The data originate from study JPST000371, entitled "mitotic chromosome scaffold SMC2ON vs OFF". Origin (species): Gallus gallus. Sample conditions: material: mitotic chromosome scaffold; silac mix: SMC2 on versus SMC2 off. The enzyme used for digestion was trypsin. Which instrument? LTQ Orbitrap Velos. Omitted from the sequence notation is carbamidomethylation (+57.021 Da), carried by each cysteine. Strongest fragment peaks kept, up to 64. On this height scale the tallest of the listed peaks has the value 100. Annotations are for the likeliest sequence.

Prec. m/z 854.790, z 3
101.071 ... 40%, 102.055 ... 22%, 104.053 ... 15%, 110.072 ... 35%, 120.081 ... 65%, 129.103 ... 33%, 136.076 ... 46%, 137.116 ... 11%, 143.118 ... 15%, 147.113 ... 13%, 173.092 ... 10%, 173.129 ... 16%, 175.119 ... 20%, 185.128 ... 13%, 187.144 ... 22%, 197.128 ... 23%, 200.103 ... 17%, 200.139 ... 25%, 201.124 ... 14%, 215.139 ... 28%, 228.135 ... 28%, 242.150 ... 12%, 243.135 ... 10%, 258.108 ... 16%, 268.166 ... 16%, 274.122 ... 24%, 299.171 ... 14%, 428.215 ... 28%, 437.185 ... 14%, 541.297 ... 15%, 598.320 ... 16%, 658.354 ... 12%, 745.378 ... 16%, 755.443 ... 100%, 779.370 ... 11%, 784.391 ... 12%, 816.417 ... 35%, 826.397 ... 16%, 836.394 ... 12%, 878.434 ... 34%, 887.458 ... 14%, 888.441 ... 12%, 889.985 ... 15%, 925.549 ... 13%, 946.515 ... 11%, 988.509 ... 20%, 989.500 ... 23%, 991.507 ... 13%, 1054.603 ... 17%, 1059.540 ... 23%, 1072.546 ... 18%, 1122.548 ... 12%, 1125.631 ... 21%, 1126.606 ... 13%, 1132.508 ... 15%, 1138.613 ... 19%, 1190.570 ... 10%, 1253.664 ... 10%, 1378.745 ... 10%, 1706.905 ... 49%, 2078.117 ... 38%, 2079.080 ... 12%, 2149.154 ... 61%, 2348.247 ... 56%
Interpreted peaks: 1072.546 [y9], 889.985 [y16²⁺], 946.515 [y17²⁺], 2078.117 [y19], 2149.154 [y20], 2348.247 [y22], 215.139 [b2], 137.116 [y1-H2O], 197.128 [b2-H2O], 268.166 [b3-H2O], 187.144 [a2], 258.108 [ADA internal], 101.071 [imm. Q], 102.055 [imm. E], 120.081 [imm. F]
ID: LTAQADALTAEVGK(+8.01)LSGFLQQQEK(+8.01)
Match probability: 60%
Lower-ranked matches: other 40%
Precursor neutral mass: 2561.348 Da